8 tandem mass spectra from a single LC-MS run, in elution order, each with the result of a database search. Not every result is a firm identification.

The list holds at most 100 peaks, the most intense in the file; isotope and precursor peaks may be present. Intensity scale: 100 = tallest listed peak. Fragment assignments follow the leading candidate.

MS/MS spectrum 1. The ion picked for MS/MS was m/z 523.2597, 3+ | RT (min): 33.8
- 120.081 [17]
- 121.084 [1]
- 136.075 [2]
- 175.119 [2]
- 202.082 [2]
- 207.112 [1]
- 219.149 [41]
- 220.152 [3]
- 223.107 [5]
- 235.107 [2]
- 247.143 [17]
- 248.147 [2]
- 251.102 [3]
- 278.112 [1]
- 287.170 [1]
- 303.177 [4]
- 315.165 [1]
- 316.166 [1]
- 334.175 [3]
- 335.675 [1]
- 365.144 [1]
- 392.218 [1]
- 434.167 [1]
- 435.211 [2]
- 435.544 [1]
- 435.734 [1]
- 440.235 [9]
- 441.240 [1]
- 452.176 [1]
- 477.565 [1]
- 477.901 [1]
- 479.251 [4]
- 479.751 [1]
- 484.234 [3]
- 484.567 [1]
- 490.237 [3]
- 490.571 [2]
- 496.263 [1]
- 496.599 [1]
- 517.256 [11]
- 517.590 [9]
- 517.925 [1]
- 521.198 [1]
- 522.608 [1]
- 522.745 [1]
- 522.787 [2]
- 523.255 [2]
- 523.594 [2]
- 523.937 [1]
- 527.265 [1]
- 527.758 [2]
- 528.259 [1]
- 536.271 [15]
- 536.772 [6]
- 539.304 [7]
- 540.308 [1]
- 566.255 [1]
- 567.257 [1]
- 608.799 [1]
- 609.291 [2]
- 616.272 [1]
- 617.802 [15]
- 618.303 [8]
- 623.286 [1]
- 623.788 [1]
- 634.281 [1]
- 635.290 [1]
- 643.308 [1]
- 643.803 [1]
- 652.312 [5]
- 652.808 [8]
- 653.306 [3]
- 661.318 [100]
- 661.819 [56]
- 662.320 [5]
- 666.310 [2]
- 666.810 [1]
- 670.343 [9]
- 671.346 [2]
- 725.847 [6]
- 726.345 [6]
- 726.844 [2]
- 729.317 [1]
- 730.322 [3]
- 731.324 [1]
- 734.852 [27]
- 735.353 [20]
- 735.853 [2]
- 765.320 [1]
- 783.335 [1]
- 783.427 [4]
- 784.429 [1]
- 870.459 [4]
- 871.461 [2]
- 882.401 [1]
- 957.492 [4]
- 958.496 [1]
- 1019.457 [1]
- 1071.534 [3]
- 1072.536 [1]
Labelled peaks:
- y1 +R, 175.119
- y2 +Q, 303.177
- y3 +H, 440.235
- y4 +V, 539.304
- y5 +M, 670.343
- y5 2+, 335.675
- y6 +L, 783.427
- y6 2+, 392.218
- y7 +S, 870.459
- y7 2+, 435.734
- y8 +S, 957.492
- y8 2+, 479.251
- y9 +N, 1071.534
- y9 2+, 536.271
- y10 2+ +Y, 617.802
- y11 2+ +S, 661.318
- y12 2+ +F, 734.852
- y12 3+, 490.237
- b2 +VF, 247.143
- b3 +S, 334.175
- y9-H2O 2+, 527.265
- y9-NH3 2+, 527.758
- y10-H2O 2+, 608.799
- y10-NH3 2+, 609.291
- y11-H2O 2+, 652.312
- y11-NH3 2+, 652.808
- y12-H2O 2+, 725.847
- b3-H2O, 316.166
- a2, 219.149
- p-H2O 3+, 517.256
- int(NS), 202.082
- int(FS-CO), 207.112
- int(SY-CO), 223.107
- int(FS), 235.107
- int(SY), 251.102
- int(YN), 278.112
- int(SYN), 365.144
- int(SYNS), 452.176
- Imm-F, 120.081
- Imm-Y, 136.075
- Imm-F iso1, 121.084
- a2 iso1, 220.152
- b2 iso1, 248.147
- y3 iso1, 441.240
- y8 2+ iso1, 479.751
- y12 3+ iso1, 490.571
- p-H2O 3+ iso1, 517.590
- p-H2O 3+ iso2, 517.925
- y9-NH3 2+ iso1, 528.259
- y9 2+ iso1, 536.772
- y4 iso1, 540.308
- y10 2+ iso1, 618.303
- y11-NH3 2+ iso1, 653.306
- y11 2+ iso1, 661.819
- y11 2+ iso2, 662.320
- y5 iso1, 671.346
- y12-H2O 2+ iso1, 726.345
- y12-H2O 2+ iso2, 726.844
- y12 2+ iso1, 735.353
- y12 2+ iso2, 735.853
- y6 iso1, 784.429
- y7 iso1, 871.461
- y8 iso1, 958.496
- y9 iso1, 1072.536
Assignment: VFSYNSSLMVHQR, probability 99%
Intensity explained: 92%; Measured neutral mass: 1566.757 Da

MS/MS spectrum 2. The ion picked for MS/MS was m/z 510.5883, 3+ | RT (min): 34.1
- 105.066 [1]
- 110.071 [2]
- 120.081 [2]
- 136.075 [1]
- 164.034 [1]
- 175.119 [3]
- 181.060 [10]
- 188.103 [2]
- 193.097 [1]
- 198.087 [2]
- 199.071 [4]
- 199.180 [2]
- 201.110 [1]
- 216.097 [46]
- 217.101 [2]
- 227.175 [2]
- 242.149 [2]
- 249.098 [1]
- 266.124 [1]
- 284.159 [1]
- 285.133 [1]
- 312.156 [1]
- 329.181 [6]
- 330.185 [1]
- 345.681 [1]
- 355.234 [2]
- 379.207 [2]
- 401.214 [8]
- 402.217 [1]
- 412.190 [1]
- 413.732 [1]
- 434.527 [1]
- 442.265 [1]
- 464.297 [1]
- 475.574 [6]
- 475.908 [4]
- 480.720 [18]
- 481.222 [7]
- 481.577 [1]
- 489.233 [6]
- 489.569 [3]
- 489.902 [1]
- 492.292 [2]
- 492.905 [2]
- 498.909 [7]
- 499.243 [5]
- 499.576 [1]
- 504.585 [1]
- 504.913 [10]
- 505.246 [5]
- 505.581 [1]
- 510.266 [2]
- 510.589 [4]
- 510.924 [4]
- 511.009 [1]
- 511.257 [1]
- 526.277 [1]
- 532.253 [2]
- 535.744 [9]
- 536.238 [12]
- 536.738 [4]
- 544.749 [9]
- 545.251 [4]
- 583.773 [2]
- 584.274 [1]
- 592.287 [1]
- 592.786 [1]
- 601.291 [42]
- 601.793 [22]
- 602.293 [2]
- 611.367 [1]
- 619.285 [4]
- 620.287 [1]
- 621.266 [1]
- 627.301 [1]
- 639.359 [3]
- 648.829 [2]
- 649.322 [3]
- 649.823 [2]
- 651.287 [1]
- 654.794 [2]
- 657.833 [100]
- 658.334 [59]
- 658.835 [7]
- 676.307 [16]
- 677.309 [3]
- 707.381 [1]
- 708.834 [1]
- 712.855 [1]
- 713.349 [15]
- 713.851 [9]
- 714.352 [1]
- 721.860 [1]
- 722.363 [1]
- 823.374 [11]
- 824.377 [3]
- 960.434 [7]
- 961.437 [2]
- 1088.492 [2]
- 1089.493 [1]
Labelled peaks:
- y1 +R, 175.119
- y3 +PE, 401.214
- y3 2+, 201.110
- y4 +M, 532.253
- y5 +S, 619.285
- y6 +G, 676.307
- y7 +F, 823.374
- y7 2+, 412.190
- y8 +H, 960.434
- y8 2+, 480.720
- y9 +Q, 1088.492
- y9 2+, 544.749
- y10 2+ +L, 601.291
- y11 2+ +I, 657.833
- y12 2+ +Q, 721.860
- y12 3+, 481.577
- b2 +SQ, 216.097
- b3 +I, 329.181
- b4 +L, 442.265
- b6 +QH, 707.381
- y9-H2O 2+, 535.744
- y9-NH3 2+, 536.238
- y10-H2O 2+, 592.287
- y11-H2O 2+, 648.829
- y11-NH3 2+, 649.322
- y12-H2O 2+, 712.855
- y12-NH3 2+, 713.349
- b2-H2O, 198.087
- b2-NH3, 199.071
- b3-NH3, 312.156
- b6-NH3 2+, 345.681
- a2, 188.103
- p-H2O 3+, 504.585
- p-NH3 3+, 504.913
- p 3+, 510.589
- int(IL-CO), 199.180
- int(IL), 227.175
- int(QI), 242.149
- int(QH), 266.124
- int(HF), 285.133
- int(QIL), 355.234
- int(LQH), 379.207
- int(ILQH), 492.292
- int(LQHF), 526.277
- Imm-H, 110.071
- Imm-F, 120.081
- b2 iso1, 217.101
- b3 iso1, 330.185
- y3 iso1, 402.217
- y8 2+ iso1, 481.222
- p-NH3 3+ iso1, 505.246
- p-NH3 3+ iso2, 505.581
- p 3+ iso1, 510.924
- p 3+ iso2, 511.257
- y9-NH3 2+ iso1, 536.738
- y9 2+ iso1, 545.251
- y10-H2O 2+ iso1, 592.786
- y10 2+ iso1, 601.793
- y10 2+ iso2, 602.293
- y5 iso1, 620.287
- y11-NH3 2+ iso1, 649.823
- y11 2+ iso1, 658.334
- y11 2+ iso2, 658.835
- y6 iso1, 677.309
- y12-NH3 2+ iso1, 713.851
- y12-NH3 2+ iso2, 714.352
- y12 2+ iso1, 722.363
- y7 iso1, 824.377
- y8 iso1, 961.437
- y9 iso1, 1089.493
Assignment: SQILQHFGSMPER, probability 99%
Intensity explained: 88%; Measured neutral mass: 1528.743 Da

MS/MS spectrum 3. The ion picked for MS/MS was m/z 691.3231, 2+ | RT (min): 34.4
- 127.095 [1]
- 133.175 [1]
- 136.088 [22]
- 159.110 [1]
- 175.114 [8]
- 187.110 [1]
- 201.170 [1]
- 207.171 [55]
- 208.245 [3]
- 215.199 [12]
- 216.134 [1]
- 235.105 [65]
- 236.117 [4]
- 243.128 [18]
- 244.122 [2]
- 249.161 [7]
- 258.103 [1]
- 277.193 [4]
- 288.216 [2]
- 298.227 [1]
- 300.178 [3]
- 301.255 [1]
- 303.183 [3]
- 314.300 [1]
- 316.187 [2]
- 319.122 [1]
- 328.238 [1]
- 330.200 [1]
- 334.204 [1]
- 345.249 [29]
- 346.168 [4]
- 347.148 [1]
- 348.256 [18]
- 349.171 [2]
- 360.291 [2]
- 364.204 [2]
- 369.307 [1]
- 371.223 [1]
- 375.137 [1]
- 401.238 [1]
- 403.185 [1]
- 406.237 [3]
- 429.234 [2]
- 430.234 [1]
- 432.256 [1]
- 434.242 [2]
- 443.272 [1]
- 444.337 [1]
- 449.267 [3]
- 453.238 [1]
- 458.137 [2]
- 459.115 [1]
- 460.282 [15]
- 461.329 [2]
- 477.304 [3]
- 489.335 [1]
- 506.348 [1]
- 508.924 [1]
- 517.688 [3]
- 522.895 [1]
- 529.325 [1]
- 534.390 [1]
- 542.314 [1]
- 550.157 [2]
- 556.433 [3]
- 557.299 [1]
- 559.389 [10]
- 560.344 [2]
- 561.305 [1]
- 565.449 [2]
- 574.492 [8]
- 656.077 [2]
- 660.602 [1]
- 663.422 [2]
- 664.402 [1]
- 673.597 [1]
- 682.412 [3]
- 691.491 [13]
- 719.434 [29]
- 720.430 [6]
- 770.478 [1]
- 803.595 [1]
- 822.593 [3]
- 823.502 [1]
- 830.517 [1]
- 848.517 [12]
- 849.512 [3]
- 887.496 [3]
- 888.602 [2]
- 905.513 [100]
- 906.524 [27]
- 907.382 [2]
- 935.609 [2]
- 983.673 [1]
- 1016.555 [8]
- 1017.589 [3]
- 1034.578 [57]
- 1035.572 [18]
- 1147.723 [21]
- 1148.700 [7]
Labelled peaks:
- b2 +AY, 235.105
Assignment: AYLEGEC(cam)VDGLR, probability 60%
Measured neutral mass: 1380.632 Da

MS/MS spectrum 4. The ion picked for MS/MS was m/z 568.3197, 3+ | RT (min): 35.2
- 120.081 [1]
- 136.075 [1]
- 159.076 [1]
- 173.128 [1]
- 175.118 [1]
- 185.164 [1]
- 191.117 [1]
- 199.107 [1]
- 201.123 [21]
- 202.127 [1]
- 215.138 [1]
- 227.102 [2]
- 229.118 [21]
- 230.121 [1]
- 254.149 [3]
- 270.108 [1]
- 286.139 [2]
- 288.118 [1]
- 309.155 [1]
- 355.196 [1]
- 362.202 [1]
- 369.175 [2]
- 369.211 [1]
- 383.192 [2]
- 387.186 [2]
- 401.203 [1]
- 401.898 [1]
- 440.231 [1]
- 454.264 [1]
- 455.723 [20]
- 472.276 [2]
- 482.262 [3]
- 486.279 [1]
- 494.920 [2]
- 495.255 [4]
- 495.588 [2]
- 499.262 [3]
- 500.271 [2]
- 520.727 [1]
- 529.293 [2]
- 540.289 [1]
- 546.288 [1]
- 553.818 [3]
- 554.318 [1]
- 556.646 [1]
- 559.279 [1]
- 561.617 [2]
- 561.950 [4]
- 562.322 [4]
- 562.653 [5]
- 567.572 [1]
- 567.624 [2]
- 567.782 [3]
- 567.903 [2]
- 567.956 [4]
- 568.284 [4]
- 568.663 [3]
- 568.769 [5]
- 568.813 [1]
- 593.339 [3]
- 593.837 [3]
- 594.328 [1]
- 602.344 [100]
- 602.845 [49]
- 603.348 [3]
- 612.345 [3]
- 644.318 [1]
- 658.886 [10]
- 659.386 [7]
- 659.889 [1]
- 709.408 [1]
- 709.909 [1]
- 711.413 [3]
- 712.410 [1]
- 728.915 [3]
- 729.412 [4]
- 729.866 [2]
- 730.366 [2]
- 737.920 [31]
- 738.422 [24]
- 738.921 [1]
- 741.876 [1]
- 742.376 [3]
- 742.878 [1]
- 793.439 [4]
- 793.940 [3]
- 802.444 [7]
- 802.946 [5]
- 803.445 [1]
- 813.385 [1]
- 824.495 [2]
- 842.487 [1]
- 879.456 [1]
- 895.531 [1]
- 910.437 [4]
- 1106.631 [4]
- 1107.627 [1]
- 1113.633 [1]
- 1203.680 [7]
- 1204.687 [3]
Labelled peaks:
- y3 +QSK, 362.202
- y4 +H, 499.262
- y5 +I, 612.345
- y6 +V, 711.413
- y7 +L, 824.495
- y8 +A, 895.531
- y10 +PN, 1106.631
- y10 2+, 553.818
- y11 +P, 1203.680
- y11 2+, 602.344
- y12 2+ +L, 658.886
- y13 2+ +T, 709.408
- y14 2+ +G, 737.920
- y15 2+ +E, 802.444
- b2 +VE, 229.118
- b3 +G, 286.139
- b4 +T, 387.186
- b9, 879.456
- y5-H2O, 594.328
- y11-H2O 2+, 593.339
- y11-NH3 2+, 593.837
- y14-H2O 2+, 728.915
- y14-NH3 2+, 729.412
- y15-H2O 2+, 793.439
- b4-H2O, 369.175
- b5-H2O, 482.262
- a2, 201.123
- int(GT), 159.076
- int(TL), 215.138
- int(EGT-H2O), 270.108
- int(EGT), 288.118
- int(PPN), 309.155
- int(GTLP), 369.211
- int(EGTL), 401.203
- a2 iso1, 202.127
- b2 iso1, 230.121
- y10 2+ iso1, 554.318
- y11 2+ iso1, 602.845
- y11 2+ iso2, 603.348
- y12 2+ iso1, 659.386
- y12 2+ iso2, 659.889
- y13 2+ iso1, 709.909
- y6 iso1, 712.410
- y14 2+ iso1, 738.422
- y14 2+ iso2, 738.921
- y15-H2O 2+ iso1, 793.940
- y15 2+ iso1, 802.946
- y15 2+ iso2, 803.445
- y10 iso1, 1107.627
- y11 iso1, 1204.687
Assignment: VEGTLPPNALVIHQSK, probability 99%
Intensity explained: 76%; Measured neutral mass: 1701.937 Da

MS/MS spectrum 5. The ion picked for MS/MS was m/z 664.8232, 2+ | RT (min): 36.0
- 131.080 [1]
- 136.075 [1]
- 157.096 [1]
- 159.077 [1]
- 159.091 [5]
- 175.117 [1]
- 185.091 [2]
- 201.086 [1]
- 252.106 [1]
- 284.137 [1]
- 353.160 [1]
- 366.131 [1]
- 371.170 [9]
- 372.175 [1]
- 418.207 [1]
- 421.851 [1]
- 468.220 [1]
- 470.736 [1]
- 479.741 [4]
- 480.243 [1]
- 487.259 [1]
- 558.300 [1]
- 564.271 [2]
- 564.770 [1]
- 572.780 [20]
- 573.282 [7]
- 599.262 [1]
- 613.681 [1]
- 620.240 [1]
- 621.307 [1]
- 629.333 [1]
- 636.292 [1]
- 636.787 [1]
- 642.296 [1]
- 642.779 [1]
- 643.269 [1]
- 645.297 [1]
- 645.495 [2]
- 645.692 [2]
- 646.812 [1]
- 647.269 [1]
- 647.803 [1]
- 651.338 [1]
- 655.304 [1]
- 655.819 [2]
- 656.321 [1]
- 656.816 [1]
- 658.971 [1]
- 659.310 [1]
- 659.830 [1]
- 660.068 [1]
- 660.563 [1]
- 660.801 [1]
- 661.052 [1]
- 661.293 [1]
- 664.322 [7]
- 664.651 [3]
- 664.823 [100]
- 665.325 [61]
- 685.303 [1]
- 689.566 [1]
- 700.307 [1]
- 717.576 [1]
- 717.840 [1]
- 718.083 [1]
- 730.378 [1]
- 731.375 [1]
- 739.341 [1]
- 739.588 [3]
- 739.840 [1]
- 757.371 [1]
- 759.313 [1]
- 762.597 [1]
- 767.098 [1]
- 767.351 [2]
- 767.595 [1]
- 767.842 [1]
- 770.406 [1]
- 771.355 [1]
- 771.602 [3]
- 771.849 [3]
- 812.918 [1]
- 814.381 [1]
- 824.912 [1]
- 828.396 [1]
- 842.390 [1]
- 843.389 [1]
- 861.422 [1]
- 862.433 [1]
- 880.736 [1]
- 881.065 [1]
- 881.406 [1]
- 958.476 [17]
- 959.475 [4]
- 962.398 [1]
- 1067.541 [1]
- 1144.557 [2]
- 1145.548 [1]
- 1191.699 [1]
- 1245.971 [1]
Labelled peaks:
- y1 +R, 175.117
- y5, 487.259
- y6 +A, 558.300
- y7 +A, 629.333
- y8 +T, 730.378
- y9 +M, 861.422
- y10 +P, 958.476
- y10 2+, 479.741
- y11 +W, 1144.557
- y11 2+, 572.780
- y12 2+ +P, 621.307
- b2 +SP, 185.091
- b3 +W, 371.170
- b4 +P, 468.220
- b5 +M, 599.262
- b6 +T, 700.307
- b7 +A, 771.355
- b8 +A, 842.390
- y10-H2O 2+, 470.736
- y11-NH3 2+, 564.271
- b3-H2O, 353.160
- b9-H2O, 881.406
- a2, 157.096
- p-H2O 2+, 655.819
- p 2+, 664.823
- int(AS-CO), 131.080
- int(AS), 159.077
- int(PW), 284.137
- Imm-W, 159.091
- b3 iso1, 372.175
- y10 2+ iso1, 480.243
- y11-NH3 2+ iso1, 564.770
- y11 2+ iso1, 573.282
- p-H2O 2+ iso1, 656.321
- p 2+ iso1, 665.325
- y8 iso1, 731.375
- b8 iso1, 843.389
- y9 iso1, 862.433
- y10 iso1, 959.475
Assignment: SPWPMTAAGPASR, probability 99%
Intensity explained: 84%; Measured neutral mass: 1327.632 Da

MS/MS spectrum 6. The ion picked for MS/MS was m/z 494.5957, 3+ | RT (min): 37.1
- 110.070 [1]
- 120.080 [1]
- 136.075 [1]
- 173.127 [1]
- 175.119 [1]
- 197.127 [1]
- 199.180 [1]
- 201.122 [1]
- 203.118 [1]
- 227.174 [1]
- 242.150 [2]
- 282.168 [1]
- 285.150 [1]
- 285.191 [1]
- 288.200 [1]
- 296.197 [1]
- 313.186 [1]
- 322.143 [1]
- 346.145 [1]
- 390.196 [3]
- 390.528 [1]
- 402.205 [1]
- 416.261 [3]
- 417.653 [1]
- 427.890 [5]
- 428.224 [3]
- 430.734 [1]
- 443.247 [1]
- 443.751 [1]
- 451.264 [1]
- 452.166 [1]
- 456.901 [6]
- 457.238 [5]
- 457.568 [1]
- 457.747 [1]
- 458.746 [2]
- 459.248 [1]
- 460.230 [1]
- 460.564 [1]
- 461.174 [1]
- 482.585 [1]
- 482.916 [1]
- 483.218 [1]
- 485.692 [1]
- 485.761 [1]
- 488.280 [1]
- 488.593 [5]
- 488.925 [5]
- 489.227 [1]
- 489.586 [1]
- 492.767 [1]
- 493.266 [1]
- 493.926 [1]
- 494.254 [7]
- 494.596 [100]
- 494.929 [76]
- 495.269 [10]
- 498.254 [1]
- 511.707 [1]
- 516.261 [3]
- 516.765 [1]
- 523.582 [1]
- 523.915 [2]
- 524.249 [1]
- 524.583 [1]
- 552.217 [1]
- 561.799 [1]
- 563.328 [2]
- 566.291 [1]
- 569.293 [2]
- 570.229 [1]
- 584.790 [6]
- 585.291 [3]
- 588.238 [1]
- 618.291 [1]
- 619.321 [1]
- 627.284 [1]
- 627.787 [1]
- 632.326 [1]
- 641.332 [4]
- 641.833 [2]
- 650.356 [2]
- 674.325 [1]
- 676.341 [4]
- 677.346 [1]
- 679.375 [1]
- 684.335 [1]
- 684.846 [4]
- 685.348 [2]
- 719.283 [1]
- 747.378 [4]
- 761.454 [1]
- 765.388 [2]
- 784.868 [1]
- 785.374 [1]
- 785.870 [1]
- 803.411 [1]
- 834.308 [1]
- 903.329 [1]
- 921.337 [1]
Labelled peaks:
- y1 +R, 175.119
- y3 +HW, 498.254
- y4 +A, 569.293
- y4 2+, 285.150
- y6 +PH, 803.411
- y6 2+, 402.205
- y7 2+ +L, 458.746
- y8 2+ +D, 516.261
- y9 2+ +H, 584.790
- y9 3+, 390.196
- y10 2+ +L, 641.332
- y10 3+, 427.890
- y11 2+ +S, 684.846
- y11 3+, 456.901
- b2 +LS, 201.122
- b4 +LH, 451.264
- b5 +D, 566.291
- b6 +L, 679.375
- b9 2+ +PHA, 492.767
- y10-H2O 2+, 632.326
- y11-NH3 2+, 676.341
- b3-H2O, 296.197
- a2, 173.127
- p-H2O 3+, 488.593
- p 3+, 494.596
- Imm-H, 110.070
- y9 3+ iso1, 390.528
- y10 3+ iso1, 428.224
- y11 3+ iso1, 457.238
- y11 3+ iso2, 457.568
- y7 2+ iso1, 459.248
- p-H2O 3+ iso1, 488.925
- b9 2+ iso1, 493.266
- p 3+ iso1, 494.929
- p 3+ iso2, 495.269
- y8 2+ iso1, 516.765
- y9 2+ iso1, 585.291
- y10 2+ iso1, 641.833
- y11 2+ iso1, 685.348
Assignment: LSLHDLPHAHWR, probability 99%
Intensity explained: 81%; Measured neutral mass: 1480.765 Da
Probably co-isolated: EHFSSMDSFQLR, charge 3, m/z 495.23; its peaks: y2 288.200, y3 416.261, y4 563.328, b5 588.238, y5 650.356, b6 719.283, y6 765.388, b7 834.308, b8 921.337

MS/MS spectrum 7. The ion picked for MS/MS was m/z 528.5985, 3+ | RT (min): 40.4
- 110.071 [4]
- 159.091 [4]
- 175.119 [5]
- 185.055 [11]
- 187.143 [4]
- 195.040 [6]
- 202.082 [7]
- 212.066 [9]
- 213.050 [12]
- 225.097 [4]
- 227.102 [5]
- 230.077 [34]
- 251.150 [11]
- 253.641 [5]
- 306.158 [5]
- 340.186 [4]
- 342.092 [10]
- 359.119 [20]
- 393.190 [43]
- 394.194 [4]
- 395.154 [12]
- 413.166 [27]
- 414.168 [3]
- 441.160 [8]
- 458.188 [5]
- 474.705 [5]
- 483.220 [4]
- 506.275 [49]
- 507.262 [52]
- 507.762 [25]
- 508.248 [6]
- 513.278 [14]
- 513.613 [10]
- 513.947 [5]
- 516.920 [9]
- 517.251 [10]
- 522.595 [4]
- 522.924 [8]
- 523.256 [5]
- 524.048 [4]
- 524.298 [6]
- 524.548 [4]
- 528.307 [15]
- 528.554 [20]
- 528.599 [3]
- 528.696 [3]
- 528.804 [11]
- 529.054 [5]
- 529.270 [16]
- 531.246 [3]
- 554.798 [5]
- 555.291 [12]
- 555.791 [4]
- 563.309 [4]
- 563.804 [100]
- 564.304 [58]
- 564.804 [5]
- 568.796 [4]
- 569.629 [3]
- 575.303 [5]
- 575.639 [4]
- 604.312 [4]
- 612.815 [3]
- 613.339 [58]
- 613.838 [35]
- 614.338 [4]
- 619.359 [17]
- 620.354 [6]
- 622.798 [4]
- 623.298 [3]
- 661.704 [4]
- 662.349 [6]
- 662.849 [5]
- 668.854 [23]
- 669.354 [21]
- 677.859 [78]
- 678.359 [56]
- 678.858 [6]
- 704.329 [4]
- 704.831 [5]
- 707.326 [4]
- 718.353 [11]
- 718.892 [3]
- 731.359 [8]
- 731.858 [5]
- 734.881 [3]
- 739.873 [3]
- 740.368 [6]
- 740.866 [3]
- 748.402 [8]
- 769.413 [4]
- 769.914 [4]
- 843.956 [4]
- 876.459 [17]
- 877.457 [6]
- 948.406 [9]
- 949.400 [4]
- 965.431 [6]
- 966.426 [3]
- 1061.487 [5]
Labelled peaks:
- y1 +R, 175.119
- y2 +M, 306.158
- y3 +S, 393.190
- y4 +L, 506.275
- y4 2+, 253.641
- y5 +L, 619.359
- y6 +E, 748.402
- y7 +Q, 876.459
- y8 2+ +H, 507.262
- y9 2+ +L, 563.804
- y10 2+ +V, 613.339
- y11 2+ +E, 677.859
- y12 2+ +N, 734.881
- b2 +DN, 230.077
- b3 +E, 359.119
- b4 +V, 458.188
- b8, 965.431
- b8 2+, 483.220
- y9-H2O 2+, 554.798
- y9-NH3 2+, 555.291
- y11-H2O 2+, 668.854
- b2-H2O, 212.066
- b2-NH3, 213.050
- b3-NH3, 342.092
- b4-NH3, 441.160
- b8-NH3, 948.406
- b8-NH3 2+, 474.705
- b9-NH3, 1061.487
- b9-NH3 2+, 531.246
- a2, 202.082
- p-H2O 3+, 522.595
- p-NH3 3+, 522.924
- p 3+, 528.599
- int(LH), 251.150
- int(LHQE), 508.248
- Imm-H, 110.071
- y3 iso1, 394.194
- y8 2+ iso1, 507.762
- p-NH3 3+ iso1, 523.256
- y9-NH3 2+ iso1, 555.791
- y9 2+ iso1, 564.304
- y9 2+ iso2, 564.804
- y10 2+ iso1, 613.838
- y10 2+ iso2, 614.338
- y11-H2O 2+ iso1, 669.354
- y11 2+ iso1, 678.359
- y11 2+ iso2, 678.858
- y7 iso1, 877.457
- b8 iso1, 966.426
Assignment: DNEVLHQELLSMR, probability 99%
Intensity explained: 73%; Measured neutral mass: 1582.774 Da

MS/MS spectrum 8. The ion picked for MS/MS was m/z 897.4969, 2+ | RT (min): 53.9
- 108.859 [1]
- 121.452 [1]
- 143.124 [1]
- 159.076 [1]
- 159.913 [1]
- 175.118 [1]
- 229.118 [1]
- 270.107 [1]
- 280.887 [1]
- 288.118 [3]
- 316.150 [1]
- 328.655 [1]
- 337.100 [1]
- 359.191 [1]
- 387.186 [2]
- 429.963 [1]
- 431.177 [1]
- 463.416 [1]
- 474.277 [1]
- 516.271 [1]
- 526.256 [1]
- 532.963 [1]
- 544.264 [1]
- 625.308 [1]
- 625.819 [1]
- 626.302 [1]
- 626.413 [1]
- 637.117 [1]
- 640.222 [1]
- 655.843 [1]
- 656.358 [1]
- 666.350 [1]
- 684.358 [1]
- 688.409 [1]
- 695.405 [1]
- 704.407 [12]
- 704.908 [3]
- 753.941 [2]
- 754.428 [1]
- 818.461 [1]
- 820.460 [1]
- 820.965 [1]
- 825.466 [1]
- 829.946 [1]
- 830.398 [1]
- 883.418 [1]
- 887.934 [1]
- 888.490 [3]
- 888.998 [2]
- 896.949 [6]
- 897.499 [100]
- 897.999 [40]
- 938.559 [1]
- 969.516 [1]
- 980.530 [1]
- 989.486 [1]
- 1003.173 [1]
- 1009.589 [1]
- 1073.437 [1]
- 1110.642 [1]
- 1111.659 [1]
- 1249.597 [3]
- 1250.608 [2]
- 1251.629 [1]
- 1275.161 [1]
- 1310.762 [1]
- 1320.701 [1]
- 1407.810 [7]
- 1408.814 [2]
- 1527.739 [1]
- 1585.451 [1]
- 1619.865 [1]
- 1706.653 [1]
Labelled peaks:
- y1 +R, 175.118
- y3 +WL, 474.277
- y5 +TL, 688.409
- y6 +H, 825.466
- y7 +L, 938.559
- y8 +A, 1009.589
- y9 +T, 1110.642
- y11 +SL, 1310.762
- y12 +P, 1407.810
- y12 2+, 704.407
- y13 2+ +V, 753.941
- y14 2+ +E, 818.461
- b2 +AS, 159.076
- b3 +E, 288.118
- b4 +V, 387.186
- b7 +PSL, 684.358
- b10 +TAL, 969.516
- b13 +HTL, 1320.701
- b15 +WL, 1619.865
- y12-H2O 2+, 695.405
- b3-H2O, 270.107
- b7-H2O, 666.350
- a4, 359.191
- a7, 656.358
- p-H2O 2+, 888.490
- p 2+, 897.499
- int(EV), 229.118
- int(SEV), 316.150
- y12 2+ iso1, 704.908
- p-H2O 2+ iso1, 888.998
- p 2+ iso1, 897.999
- y12 iso1, 1408.814
Assignment: ASEVPSLTALHTLWLR, probability 99%
Intensity explained: 88%; Measured neutral mass: 1792.979 Da

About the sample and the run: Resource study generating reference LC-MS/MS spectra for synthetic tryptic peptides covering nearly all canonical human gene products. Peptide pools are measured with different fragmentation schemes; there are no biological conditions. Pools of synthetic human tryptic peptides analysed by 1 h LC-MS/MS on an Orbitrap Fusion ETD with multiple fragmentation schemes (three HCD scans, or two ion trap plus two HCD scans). Ions fragmented via HCD. Source: synthetic peptides.